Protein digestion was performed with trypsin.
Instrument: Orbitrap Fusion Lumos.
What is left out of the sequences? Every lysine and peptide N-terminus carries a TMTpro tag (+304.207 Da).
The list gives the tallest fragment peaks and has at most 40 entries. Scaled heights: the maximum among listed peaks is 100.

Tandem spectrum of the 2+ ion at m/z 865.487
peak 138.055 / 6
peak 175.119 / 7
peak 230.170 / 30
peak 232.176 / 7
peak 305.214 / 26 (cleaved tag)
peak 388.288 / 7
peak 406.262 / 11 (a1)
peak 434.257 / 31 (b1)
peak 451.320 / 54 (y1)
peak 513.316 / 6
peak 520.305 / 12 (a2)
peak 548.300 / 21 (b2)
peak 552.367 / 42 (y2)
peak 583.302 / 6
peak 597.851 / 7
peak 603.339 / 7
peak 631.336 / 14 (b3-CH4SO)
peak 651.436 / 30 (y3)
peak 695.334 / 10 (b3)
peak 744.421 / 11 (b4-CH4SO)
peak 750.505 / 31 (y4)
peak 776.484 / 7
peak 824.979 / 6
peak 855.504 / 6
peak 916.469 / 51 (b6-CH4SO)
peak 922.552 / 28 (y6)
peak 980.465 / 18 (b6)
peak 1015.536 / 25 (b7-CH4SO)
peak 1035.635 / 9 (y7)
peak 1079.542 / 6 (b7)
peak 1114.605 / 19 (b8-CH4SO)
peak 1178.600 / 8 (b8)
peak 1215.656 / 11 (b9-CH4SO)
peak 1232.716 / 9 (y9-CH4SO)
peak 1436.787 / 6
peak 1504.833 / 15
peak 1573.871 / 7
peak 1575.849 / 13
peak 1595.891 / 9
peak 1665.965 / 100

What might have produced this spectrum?
ENM(+15.99)LGDVVTK
Confidence: 0.99
Close rivals: none found

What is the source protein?
Sterile alpha motif domain-containing protein 9-like (Samd9l, Q69Z37), residues 135 to 144.